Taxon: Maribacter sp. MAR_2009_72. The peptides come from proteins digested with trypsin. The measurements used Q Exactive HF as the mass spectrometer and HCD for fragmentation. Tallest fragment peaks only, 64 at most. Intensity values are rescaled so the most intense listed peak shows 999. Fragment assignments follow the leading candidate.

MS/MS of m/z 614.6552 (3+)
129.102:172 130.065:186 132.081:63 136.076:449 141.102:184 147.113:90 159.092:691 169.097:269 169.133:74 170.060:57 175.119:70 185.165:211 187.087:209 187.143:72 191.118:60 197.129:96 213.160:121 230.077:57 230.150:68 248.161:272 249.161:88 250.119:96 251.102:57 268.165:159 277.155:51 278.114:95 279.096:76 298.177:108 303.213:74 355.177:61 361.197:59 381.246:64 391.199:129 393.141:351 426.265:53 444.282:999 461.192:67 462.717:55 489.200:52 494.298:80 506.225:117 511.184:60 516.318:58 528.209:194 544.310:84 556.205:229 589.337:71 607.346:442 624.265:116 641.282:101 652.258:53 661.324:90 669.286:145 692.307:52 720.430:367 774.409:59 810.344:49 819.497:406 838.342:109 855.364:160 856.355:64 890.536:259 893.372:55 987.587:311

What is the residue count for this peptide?
The peptide has 15 residues.

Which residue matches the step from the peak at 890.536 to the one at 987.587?
Spacing 97.051 -> proline (P), residue mass 97.053.

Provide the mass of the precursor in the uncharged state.
1840.944 Da, i.e. (m/z − 1.00728) × 3.

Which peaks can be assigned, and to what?
y1-H2O	129.10
imm(Y)	136.08
internal PA-CO	141.10
y1	147.11
imm(W)	159.09
internal PA	169.10
internal PV-CO	169.13
internal VL-CO	185.17
internal PV	197.13
internal VL	213.16
internal DN	230.08
y2-H2O	230.15
y2	248.16
internal YI-CO	249.16
internal NY-CO	250.12
a2	251.10
internal PAV	268.17
internal YI	277.16
internal NY	278.11
b2	279.10
internal PVT	298.18
internal WPA	355.18
internal NYI	391.20
b3	393.14
y4	444.28
y9++	494.30
internal DNYI	506.23
a4	528.21
internal PAVLY	544.31
b4	556.21
y5-H2O	589.34
y5	607.35
b5-NH3	652.26
b5	669.29
y6	720.43
y7	819.50
b6-NH3	838.34
b6	855.36
y8	890.54
y9	987.59

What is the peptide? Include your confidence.
YDNYIWPAVLYPVTK [firm]

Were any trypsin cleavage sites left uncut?
No.

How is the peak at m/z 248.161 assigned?
What appears at m/z 248.161 is y2, namely the last 2 residues (TK), charge 1+.

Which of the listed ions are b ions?
b2, b3, b4, b5 and b6.